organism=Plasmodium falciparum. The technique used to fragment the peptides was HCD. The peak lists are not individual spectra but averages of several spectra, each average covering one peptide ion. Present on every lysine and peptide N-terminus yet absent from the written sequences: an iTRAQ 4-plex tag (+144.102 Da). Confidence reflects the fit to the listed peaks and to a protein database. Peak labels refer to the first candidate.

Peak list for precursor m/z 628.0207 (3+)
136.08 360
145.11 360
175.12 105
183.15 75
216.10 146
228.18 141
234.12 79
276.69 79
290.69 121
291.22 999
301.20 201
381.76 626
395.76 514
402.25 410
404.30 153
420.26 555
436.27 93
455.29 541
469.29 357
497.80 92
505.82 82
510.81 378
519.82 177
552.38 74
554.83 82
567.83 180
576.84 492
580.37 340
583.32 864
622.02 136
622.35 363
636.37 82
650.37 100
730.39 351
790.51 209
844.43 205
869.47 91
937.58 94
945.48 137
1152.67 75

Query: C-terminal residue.
Lysine, i.e. K.

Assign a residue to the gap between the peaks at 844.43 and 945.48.
Measured gap 101.05 versus residue mass 101.05: a match to threonine (T).

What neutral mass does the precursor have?
The m/z less the proton mass (1.00728), all multiplied by 3, is 1881.040 Da.

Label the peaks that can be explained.
y1 +K 291.22, y2 +E 420.26, y3 +Y 583.32, y4 +F 730.39, y5 +N 844.43, y6 +T 945.48, b2 +YK 580.37, b2++ 290.69, b4 +PL 790.51, b4++ 395.76, b5 +F 937.58, b5++ 469.29, b6++ +T 519.82, b7 +N 1152.67, b7++ 576.84, b8++ +F 650.37, y2-H2O 402.25, b6-H2O++ 510.81, b7-H2O++ 567.83, a2 552.38, parent-H2O+++ 622.02, parent-NH3+++ 622.35, internal TN 216.10, imm(Y) 136.08, intact tag 145.11

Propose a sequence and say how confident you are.
* YKPLFTNFYEK: confident, 99%